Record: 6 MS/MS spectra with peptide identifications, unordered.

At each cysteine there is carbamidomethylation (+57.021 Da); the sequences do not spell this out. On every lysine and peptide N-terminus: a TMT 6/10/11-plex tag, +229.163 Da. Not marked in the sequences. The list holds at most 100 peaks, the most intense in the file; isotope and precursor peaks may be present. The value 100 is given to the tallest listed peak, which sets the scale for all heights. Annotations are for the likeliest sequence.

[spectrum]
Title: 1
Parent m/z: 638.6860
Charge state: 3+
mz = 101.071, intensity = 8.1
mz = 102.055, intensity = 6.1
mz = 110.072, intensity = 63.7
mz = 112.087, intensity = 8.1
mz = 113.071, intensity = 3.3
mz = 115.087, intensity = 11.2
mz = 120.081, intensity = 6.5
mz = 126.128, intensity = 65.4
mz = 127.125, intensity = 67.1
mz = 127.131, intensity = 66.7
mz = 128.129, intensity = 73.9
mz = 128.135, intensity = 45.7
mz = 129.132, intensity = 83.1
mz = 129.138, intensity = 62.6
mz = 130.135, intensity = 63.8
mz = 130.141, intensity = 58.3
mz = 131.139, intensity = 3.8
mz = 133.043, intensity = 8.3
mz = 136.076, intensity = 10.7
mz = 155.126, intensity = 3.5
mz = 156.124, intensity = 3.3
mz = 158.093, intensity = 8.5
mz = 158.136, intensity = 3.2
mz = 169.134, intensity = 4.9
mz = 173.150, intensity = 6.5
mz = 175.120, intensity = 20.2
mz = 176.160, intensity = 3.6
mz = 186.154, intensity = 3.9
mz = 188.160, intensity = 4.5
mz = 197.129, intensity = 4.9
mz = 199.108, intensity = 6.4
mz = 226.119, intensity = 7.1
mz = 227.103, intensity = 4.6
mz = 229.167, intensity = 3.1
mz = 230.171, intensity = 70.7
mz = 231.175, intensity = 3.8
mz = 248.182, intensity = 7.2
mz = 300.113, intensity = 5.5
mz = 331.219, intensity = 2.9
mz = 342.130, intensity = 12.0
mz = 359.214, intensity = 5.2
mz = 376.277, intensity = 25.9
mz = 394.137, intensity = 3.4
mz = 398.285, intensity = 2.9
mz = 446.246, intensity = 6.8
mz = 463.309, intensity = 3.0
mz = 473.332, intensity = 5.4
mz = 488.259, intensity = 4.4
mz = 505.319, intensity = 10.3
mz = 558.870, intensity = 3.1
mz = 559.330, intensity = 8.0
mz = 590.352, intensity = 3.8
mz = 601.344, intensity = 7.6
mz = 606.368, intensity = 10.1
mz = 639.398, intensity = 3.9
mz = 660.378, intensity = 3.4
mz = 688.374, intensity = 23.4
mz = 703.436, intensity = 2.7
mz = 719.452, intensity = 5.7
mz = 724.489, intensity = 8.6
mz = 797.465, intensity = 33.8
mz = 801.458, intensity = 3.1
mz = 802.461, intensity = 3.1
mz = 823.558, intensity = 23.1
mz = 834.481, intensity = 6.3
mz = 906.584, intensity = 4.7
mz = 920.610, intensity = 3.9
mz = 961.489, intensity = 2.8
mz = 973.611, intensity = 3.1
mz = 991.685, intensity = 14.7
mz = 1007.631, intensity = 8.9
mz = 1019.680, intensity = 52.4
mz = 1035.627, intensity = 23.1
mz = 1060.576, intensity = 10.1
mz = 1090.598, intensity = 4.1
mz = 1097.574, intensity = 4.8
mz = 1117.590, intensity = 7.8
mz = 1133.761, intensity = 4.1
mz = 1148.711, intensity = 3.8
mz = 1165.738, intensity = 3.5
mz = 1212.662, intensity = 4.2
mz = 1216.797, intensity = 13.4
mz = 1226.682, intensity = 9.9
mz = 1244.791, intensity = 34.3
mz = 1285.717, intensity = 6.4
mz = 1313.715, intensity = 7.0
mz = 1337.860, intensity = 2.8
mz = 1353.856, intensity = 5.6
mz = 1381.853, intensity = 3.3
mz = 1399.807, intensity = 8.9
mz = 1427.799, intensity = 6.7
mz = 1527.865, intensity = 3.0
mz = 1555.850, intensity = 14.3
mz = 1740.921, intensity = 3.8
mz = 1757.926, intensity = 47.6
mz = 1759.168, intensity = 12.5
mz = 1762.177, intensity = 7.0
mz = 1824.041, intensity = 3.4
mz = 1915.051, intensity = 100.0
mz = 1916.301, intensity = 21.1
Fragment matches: [(175.120, "y1"), (488.259, "y4"), (601.344, "y5"), (797.465, "y7"), (1226.682, "y10"), (1555.850, "y13"), (359.214, "b1"), (446.246, "b2"), (559.330, "b3"), (688.374, "b4"), (801.458, "b5"), (961.489, "b6"), (1117.590, "b7"), (1313.715, "b9"), (158.093, "y1-NH3"), (331.219, "a1"), (660.378, "a4"), (1285.717, "a9"), (101.071, "imm Q"), (102.055, "imm E"), (112.087, "imm R-NH3"), (133.043, "imm C(cam)"), (230.171, "cleaved tag"), (126.128, "reporter ion"), (127.125, "reporter ion"), (127.131, "reporter ion"), (128.129, "reporter ion"), (128.135, "reporter ion"), (129.132, "reporter ion"), (129.138, "reporter ion"), (130.135, "reporter ion"), (130.141, "reporter ion"), (131.139, "reporter ion"), (231.175, "cleaved tag isotope"), (802.461, "b5 isotope")]
Assignment: ESLELCRPVLQQGR
How sure: secure
PTMs: only the fixed ones
Elemental formula: C78[13C]4H141N24[15N]O25S
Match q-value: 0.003
Order not shown by the fragments: P8-V9, Q11-G13

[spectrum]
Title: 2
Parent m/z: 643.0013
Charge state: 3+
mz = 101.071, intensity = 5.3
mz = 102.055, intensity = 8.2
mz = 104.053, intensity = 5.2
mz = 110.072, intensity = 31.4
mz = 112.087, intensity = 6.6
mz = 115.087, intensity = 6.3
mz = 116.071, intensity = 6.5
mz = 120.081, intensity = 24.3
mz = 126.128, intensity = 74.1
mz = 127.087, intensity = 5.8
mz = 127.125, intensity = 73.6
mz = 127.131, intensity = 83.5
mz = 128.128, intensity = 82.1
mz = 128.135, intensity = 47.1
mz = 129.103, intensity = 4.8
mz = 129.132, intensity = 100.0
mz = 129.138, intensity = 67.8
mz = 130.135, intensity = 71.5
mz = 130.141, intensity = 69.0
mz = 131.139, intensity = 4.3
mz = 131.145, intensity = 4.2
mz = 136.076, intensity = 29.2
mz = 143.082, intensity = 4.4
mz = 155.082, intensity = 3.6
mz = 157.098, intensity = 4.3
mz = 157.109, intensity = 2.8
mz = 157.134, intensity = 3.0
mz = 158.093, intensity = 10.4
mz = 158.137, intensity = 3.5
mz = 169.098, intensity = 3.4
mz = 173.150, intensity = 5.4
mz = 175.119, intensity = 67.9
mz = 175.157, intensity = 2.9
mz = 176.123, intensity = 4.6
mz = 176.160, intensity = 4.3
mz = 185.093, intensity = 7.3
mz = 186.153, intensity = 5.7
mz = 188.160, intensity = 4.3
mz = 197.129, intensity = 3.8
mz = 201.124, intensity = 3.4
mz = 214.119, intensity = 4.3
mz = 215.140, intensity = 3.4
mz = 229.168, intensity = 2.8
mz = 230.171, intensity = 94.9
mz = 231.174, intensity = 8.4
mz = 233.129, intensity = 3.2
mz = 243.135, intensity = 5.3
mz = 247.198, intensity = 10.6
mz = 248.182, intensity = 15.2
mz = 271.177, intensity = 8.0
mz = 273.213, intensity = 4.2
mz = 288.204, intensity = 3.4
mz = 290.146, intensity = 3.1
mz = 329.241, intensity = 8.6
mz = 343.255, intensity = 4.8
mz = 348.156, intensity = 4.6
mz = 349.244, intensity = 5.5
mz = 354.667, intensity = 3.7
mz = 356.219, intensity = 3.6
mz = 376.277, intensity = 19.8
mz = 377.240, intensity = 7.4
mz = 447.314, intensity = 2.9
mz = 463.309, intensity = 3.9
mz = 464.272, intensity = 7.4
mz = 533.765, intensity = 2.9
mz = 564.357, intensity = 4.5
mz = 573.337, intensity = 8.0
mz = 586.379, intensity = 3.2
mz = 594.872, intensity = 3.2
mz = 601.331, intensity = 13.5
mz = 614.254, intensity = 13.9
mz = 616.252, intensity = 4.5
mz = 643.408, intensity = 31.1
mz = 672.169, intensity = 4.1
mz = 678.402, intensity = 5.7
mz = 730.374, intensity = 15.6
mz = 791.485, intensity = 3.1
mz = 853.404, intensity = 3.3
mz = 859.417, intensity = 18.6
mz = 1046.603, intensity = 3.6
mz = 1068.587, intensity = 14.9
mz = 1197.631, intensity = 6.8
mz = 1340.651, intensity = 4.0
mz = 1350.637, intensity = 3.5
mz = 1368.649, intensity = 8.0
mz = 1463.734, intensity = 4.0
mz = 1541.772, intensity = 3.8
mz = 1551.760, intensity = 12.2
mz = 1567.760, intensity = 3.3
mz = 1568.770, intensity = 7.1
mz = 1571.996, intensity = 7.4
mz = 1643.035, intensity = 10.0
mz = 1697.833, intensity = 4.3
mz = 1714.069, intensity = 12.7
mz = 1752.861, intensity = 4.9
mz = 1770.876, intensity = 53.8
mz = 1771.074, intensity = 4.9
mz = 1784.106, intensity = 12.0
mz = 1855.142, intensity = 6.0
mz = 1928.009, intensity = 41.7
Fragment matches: [(175.119, "y1"), (288.204, "y2"), (1046.603, "y10"), (1197.631, "y11"), (1463.734, "y13"), (377.240, "b1"), (464.272, "b2"), (601.331, "b3"), (730.374, "b4"), (1368.649, "b10"), (1568.770, "b12"), (157.109, "y1-H2O"), (158.093, "y1-NH3"), (271.177, "y2-NH3"), (1350.637, "b10-H2O"), (349.244, "a1"), (573.337, "a3"), (1340.651, "a10"), (102.055, "imm E"), (104.053, "imm M"), (110.072, "imm H"), (112.087, "imm R-NH3"), (120.081, "imm F"), (230.171, "cleaved tag"), (126.128, "reporter ion"), (127.125, "reporter ion"), (127.131, "reporter ion"), (128.128, "reporter ion"), (128.135, "reporter ion"), (129.132, "reporter ion"), (129.138, "reporter ion"), (130.135, "reporter ion"), (130.141, "reporter ion"), (131.139, "reporter ion"), (131.145, "reporter ion"), (176.123, "y1 isotope"), (231.174, "cleaved tag isotope")]
Assignment: FSHEEIAMATVTALR plus a sodium ion in place of a proton (+21.982 Da), site not determined
How sure: probable

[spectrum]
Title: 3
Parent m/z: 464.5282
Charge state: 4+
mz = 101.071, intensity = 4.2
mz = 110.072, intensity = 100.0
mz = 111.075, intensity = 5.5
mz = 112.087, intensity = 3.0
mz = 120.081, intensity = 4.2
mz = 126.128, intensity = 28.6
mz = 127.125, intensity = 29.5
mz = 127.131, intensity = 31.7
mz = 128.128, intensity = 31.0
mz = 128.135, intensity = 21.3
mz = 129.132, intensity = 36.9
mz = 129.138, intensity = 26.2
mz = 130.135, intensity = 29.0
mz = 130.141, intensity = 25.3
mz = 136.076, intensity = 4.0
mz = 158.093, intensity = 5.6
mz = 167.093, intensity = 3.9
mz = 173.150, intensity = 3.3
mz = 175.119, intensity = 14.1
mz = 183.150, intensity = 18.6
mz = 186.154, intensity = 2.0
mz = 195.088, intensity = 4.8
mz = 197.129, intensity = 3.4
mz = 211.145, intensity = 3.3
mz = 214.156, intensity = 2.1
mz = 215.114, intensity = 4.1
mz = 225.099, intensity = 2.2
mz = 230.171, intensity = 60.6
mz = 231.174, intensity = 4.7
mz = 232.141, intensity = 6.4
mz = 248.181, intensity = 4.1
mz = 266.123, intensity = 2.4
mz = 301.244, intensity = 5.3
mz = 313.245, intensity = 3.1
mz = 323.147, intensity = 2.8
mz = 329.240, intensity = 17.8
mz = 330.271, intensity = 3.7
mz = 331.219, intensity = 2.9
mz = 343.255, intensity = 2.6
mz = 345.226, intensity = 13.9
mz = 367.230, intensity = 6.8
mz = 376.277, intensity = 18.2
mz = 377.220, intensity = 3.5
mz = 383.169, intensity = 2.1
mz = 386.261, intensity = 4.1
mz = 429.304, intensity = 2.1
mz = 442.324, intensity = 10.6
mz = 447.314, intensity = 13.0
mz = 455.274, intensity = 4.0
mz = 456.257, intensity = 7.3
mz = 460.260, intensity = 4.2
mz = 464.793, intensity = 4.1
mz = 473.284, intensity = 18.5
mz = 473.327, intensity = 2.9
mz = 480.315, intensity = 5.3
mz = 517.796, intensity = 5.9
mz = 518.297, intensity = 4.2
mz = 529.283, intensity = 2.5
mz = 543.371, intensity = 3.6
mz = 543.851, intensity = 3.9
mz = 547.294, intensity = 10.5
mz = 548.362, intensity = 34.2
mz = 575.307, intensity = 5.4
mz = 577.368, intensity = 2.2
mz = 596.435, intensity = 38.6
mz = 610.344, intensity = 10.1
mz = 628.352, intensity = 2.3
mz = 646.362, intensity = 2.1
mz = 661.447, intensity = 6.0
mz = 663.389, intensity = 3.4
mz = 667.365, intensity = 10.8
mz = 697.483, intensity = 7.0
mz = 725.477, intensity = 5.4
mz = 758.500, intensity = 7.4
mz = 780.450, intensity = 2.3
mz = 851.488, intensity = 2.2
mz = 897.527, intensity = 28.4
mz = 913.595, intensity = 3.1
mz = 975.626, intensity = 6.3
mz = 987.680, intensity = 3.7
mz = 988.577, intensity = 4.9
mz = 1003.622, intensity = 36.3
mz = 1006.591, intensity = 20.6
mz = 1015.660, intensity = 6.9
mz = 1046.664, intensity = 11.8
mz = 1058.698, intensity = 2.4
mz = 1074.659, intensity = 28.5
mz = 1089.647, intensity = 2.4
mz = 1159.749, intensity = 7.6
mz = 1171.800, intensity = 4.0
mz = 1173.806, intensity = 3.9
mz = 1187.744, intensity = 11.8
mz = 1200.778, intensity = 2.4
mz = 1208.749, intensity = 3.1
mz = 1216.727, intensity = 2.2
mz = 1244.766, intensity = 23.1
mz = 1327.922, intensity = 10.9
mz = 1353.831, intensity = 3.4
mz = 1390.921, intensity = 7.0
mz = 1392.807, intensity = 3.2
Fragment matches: [(175.119, "y1"), (232.141, "y2"), (345.226, "y3"), (473.284, "y4"), (610.344, "y5"), (667.365, "y6"), (780.450, "y7"), (851.488, "y8"), (1208.749, "y9"), (331.219, "b1"), (460.260, "b2"), (547.294, "b3"), (646.362, "b4"), (1003.622, "b5"), (1074.659, "b6"), (1187.744, "b7"), (1244.766, "b8"), (158.093, "y1-NH3"), (215.114, "y2-NH3"), (455.274, "y4-H2O"), (456.257, "y4-NH3"), (529.283, "b3-H2O"), (628.352, "b4-H2O"), (975.626, "a5"), (1046.664, "a6"), (1159.749, "a7"), (323.147, "internal GHQ"), (101.071, "imm Q"), (110.072, "imm H"), (112.087, "imm R-NH3"), (230.171, "cleaved tag"), (126.128, "reporter ion"), (127.125, "reporter ion"), (127.131, "reporter ion"), (128.128, "reporter ion"), (128.135, "reporter ion"), (129.132, "reporter ion"), (129.138, "reporter ion"), (130.135, "reporter ion"), (130.141, "reporter ion"), (111.075, "imm H isotope"), (231.174, "cleaved tag isotope")]
Assignment: TESVKALGHQLGR picked at isotope +1
How sure: secure
PTMs: only the fixed ones
Elemental formula: C75[13C]8H142N22[15N]2O23
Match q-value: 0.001
Order not shown by the fragments: none

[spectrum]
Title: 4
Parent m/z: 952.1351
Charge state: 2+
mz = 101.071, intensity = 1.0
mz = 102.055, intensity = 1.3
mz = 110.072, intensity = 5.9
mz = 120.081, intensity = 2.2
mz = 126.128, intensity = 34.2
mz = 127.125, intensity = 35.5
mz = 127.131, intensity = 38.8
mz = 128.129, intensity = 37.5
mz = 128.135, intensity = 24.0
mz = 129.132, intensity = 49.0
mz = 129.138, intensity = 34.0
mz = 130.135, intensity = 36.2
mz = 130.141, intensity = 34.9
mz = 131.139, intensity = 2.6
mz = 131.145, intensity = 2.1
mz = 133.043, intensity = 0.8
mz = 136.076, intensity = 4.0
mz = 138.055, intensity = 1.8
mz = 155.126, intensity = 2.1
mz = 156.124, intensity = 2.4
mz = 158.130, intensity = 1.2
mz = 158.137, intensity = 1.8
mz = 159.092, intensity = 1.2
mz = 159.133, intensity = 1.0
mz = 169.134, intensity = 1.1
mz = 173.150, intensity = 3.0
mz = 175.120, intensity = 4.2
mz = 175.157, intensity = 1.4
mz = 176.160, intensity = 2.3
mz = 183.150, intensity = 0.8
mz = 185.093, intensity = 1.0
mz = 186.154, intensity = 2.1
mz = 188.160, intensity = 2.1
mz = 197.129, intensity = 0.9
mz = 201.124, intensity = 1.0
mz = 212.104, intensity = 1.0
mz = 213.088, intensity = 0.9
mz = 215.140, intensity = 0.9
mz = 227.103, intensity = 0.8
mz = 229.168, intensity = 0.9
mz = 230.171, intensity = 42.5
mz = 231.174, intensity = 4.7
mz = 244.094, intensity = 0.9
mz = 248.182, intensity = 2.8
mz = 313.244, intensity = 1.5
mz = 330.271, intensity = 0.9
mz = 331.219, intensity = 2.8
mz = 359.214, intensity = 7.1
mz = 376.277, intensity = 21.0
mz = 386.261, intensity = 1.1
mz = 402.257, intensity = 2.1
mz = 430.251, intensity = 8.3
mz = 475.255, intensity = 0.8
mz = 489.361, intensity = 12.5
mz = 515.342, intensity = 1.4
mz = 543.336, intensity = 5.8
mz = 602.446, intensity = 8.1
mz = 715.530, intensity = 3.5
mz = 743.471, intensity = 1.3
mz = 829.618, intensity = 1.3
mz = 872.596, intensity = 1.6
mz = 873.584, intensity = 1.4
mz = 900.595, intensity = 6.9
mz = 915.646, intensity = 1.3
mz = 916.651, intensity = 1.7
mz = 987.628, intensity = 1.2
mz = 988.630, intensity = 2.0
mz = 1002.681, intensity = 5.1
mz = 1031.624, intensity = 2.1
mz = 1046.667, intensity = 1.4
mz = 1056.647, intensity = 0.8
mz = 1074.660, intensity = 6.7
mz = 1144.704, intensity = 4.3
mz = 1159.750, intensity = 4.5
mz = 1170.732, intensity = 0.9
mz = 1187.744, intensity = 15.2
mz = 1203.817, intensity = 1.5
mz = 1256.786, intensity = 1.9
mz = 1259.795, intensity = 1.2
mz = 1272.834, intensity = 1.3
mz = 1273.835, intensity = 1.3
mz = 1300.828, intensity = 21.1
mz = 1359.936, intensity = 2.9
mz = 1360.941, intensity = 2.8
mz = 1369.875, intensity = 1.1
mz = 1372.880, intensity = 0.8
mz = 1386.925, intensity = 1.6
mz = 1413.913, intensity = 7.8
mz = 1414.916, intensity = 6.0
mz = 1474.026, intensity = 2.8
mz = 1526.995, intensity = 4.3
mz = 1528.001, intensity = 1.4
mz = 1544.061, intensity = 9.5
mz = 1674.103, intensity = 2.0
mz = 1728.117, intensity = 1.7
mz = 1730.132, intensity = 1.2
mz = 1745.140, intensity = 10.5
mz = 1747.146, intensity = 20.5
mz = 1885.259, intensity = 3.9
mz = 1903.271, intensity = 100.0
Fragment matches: [(376.277, "y1"), (489.361, "y2"), (602.446, "y3"), (715.530, "y4"), (915.646, "y6"), (1002.681, "y7"), (1359.936, "y8"), (1544.061, "y10"), (359.214, "b1"), (430.251, "b2"), (543.336, "b3"), (900.595, "b4"), (987.628, "b5"), (1074.660, "b6"), (1187.744, "b7"), (1300.828, "b8"), (1413.913, "b9"), (1526.995, "b10"), (1056.647, "b6-H2O"), (331.219, "a1"), (402.257, "a2"), (515.342, "a3"), (872.596, "a4"), (1046.667, "a6"), (1159.750, "a7"), (1272.834, "a8"), (102.055, "imm E"), (230.171, "cleaved tag"), (126.128, "reporter ion"), (127.125, "reporter ion"), (127.131, "reporter ion"), (128.129, "reporter ion"), (128.135, "reporter ion"), (129.132, "reporter ion"), (129.138, "reporter ion"), (130.135, "reporter ion"), (130.141, "reporter ion"), (131.139, "reporter ion"), (131.145, "reporter ion"), (231.174, "cleaved tag isotope"), (916.651, "y6 isotope"), (988.630, "b5 isotope"), (1273.835, "a8 isotope"), (1360.941, "y8 isotope"), (1414.916, "b9 isotope"), (1528.001, "b10 isotope")]
Assignment: EAIKSSLIILK picked at isotope +1
How sure: secure
PTMs: only the fixed ones
Elemental formula: C80[13C]12H163N16[15N]3O22
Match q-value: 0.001
Order not shown by the fragments: none

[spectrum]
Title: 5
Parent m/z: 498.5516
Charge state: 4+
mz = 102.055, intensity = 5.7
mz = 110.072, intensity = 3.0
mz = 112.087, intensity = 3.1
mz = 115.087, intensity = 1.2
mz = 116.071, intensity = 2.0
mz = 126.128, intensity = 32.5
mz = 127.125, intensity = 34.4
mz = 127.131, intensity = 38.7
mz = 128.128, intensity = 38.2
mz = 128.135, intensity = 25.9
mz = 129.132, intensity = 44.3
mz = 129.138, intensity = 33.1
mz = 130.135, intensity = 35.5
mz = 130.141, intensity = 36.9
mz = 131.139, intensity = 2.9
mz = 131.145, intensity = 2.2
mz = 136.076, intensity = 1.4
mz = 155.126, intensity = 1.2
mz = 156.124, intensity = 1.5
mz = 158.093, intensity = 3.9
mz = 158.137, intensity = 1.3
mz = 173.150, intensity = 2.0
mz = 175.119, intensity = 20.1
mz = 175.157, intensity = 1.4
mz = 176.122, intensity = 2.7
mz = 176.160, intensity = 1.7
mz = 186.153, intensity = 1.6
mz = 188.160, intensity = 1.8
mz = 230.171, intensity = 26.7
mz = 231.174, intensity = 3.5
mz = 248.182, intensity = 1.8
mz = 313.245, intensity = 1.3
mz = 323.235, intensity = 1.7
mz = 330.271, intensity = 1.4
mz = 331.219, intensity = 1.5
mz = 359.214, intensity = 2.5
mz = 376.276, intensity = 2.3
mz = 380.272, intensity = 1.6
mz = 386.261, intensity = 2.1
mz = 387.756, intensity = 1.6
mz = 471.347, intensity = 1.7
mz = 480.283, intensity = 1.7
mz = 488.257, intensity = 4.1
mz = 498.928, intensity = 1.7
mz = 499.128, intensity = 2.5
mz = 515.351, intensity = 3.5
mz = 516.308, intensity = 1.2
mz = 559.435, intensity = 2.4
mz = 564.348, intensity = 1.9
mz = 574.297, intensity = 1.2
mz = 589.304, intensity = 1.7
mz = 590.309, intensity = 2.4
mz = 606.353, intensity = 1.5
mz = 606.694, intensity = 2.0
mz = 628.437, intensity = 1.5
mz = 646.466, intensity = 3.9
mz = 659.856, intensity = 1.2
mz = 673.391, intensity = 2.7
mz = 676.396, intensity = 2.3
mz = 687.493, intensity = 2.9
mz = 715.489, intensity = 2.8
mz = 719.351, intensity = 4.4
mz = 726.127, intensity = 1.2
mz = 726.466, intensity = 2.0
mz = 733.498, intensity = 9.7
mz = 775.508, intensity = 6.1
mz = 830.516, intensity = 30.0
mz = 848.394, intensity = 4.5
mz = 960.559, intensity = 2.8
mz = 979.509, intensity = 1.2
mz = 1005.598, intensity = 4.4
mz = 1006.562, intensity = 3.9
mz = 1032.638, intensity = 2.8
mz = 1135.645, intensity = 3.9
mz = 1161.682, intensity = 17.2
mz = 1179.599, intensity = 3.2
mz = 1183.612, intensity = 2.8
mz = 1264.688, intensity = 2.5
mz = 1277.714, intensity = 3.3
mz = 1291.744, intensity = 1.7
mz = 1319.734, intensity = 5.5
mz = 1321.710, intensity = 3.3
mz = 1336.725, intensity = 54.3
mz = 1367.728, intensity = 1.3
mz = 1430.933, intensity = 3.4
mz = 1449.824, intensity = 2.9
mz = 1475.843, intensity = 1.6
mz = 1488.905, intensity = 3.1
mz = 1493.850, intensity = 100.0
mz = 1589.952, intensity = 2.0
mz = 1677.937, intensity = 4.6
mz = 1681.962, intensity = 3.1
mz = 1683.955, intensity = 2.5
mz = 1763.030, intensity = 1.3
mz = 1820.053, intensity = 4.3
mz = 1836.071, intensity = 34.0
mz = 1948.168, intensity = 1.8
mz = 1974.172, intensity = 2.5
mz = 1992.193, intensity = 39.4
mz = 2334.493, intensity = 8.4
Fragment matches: [(175.119, "y1"), (1032.638, "y7"), (1161.682, "y8"), (715.489, "b3"), (830.516, "b4"), (480.283, "b5^2"), (1488.905, "b8"), (1589.952, "b9"), (158.093, "y1-NH3"), (559.435, "a1"), (687.493, "a3"), (102.055, "imm E"), (112.087, "imm R-NH3"), (230.171, "cleaved tag"), (126.128, "reporter ion"), (127.125, "reporter ion"), (127.131, "reporter ion"), (128.128, "reporter ion"), (128.135, "reporter ion"), (129.132, "reporter ion"), (129.138, "reporter ion"), (130.135, "reporter ion"), (130.141, "reporter ion"), (131.139, "reporter ion"), (131.145, "reporter ion"), (176.122, "y1 isotope"), (231.174, "cleaved tag isotope")]
Assignment: KGAN[Deamidated]EATKTLNR
How sure: secure
PTMs: deamidation on N4
Elemental formula: C77[13C]12H154N21[15N]3O26
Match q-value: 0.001
Order not shown by the fragments: K1-A3, A6-K8, L10-N11

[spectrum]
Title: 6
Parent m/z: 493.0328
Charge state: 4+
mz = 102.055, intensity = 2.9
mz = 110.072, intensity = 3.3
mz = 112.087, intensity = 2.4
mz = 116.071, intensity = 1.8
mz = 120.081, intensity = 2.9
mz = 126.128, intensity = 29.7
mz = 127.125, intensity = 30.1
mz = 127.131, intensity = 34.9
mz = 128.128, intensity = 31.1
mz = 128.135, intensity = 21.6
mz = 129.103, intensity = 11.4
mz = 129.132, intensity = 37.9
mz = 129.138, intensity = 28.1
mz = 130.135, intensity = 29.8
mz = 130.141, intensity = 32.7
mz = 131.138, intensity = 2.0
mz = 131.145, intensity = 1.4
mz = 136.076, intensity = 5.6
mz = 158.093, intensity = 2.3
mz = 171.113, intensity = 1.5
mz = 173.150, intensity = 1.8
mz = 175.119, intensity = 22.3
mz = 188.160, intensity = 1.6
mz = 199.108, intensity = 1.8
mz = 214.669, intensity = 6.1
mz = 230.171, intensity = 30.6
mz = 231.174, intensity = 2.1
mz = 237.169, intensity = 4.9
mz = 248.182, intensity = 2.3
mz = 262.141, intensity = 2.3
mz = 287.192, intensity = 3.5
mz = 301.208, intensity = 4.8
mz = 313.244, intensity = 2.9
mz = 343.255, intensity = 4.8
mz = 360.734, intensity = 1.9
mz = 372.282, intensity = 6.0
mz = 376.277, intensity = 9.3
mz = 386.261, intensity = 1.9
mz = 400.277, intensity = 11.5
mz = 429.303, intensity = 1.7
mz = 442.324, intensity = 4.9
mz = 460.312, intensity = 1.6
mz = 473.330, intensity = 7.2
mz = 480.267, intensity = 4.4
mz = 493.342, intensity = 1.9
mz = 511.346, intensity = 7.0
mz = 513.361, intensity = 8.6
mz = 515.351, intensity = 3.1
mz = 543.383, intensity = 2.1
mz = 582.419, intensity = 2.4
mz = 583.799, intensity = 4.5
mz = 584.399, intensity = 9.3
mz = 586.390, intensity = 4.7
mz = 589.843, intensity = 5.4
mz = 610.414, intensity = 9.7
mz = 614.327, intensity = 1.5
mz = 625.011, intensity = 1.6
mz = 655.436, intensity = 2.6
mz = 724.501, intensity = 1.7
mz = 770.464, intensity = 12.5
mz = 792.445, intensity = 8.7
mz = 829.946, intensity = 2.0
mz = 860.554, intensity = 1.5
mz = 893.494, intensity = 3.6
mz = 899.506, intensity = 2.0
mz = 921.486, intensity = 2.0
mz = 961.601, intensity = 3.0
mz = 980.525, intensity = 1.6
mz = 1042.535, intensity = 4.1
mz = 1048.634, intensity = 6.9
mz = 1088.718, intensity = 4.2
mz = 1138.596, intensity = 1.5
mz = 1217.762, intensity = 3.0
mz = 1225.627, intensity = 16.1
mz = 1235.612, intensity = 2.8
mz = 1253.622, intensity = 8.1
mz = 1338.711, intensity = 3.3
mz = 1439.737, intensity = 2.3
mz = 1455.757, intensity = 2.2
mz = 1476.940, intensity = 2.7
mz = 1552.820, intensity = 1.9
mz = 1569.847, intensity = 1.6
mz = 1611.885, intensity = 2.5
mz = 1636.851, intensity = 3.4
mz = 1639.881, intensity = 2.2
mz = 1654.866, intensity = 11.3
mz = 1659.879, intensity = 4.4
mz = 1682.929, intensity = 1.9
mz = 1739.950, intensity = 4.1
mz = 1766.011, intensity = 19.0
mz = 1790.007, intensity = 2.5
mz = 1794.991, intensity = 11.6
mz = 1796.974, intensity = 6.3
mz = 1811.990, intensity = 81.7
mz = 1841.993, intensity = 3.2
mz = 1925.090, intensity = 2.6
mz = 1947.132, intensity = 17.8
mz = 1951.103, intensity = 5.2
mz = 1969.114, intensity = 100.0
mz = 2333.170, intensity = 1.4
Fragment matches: [(175.119, "y1"), (860.554, "y6"), (961.601, "y7"), (1048.634, "y8"), (1569.847, "y13"), (1682.929, "y14"), (287.192, "b1"), (400.277, "b2"), (513.361, "b3"), (584.399, "b4"), (655.436, "b5"), (770.464, "b6"), (921.486, "b7"), (1253.622, "b11"), (1794.991, "b14"), (158.093, "y1-NH3"), (515.351, "y2-NH3"), (586.390, "y3-NH3"), (1439.737, "y12-NH3"), (1552.820, "y13-NH3"), (1235.612, "b11-H2O"), (372.282, "a2"), (893.494, "a7"), (1225.627, "a11"), (1969.114, "precursor"), (112.087, "imm R-NH3"), (230.171, "cleaved tag"), (126.128, "reporter ion"), (127.125, "reporter ion"), (127.131, "reporter ion"), (128.128, "reporter ion"), (128.135, "reporter ion"), (129.132, "reporter ion"), (129.138, "reporter ion"), (130.135, "reporter ion"), (130.141, "reporter ion"), (131.138, "reporter ion"), (131.145, "reporter ion"), (231.174, "cleaved tag isotope")]
Assignment: GILAADESTGSIAKR and a sodium ion in place of a proton (+21.982 Da), position not fixed by the fragments
How sure: probable

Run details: The specimen is from Homo sapiens. Enzyme: trypsin. Spectra from Q Exactive HF-X. Processing: isotope clusters collapsed and converted to charge 1; other peaks left as measured.